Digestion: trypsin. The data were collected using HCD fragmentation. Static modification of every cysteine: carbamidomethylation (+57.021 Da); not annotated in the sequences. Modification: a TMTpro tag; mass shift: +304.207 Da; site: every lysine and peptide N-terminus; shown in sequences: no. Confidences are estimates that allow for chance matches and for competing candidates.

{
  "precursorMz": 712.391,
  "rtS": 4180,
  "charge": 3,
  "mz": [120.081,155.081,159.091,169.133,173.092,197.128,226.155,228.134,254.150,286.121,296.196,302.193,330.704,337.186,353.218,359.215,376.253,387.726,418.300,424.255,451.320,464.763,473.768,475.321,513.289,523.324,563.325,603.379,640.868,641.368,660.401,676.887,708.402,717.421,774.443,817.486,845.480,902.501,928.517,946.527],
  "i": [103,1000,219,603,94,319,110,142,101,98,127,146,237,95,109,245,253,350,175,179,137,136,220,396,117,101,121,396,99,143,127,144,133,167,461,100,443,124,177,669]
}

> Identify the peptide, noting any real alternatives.
AFSQHSNLTQHQ[Deamidated]K [95%]

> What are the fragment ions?
y5 = 946.527 | y4 = 845.480 | b1 = 376.253 | y3 2+ = 359.215 | y5 2+ = 473.768 | y5-H2O = 928.517 | y3 = 717.421 | y1 = 451.320 | y5-H2O 2+ = 464.763 | imm F = 120.081 | b2 = 523.324

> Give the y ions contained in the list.
y1, y3, y4 and y5.

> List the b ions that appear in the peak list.
b1 and b2.

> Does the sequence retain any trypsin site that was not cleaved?
None present.

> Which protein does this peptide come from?
Zinc finger protein 184 (ZNF184, Q99676), residues 426 to 438.